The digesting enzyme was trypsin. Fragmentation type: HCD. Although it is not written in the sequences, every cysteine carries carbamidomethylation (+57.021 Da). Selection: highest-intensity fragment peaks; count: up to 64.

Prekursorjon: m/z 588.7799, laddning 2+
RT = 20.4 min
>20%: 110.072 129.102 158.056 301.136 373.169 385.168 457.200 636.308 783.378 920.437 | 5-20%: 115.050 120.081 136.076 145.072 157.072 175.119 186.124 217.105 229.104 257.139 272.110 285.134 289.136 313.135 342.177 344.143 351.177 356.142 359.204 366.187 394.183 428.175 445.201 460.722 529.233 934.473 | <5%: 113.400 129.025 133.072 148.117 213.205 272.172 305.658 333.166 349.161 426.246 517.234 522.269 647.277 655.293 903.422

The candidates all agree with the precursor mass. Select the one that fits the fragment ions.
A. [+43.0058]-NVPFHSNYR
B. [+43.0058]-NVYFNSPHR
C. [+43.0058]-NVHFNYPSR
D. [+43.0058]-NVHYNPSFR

Answer: C ([+43.0058]-NVHFNYPSR). b and y ions with a match: 4 for A, 5 for B, 10 for C and 6 for D.

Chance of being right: 90%
Peak assignments: 110.072 (H immonium), 120.081 (F immonium), 136.076 (Y immonium), 158.056 (b_1), 175.119 (y_1), 257.139 (internal HF-CO), 285.134 (internal HF), 342.177 (y_3-NH3), 359.204 (y_3), 366.187 (a_3), 394.183 (b_3), 460.722 (y_7²⁺), 522.269 (y_4), 636.308 (y_5), 655.293 (b_5), 783.378 (y_6), 920.437 (y_7)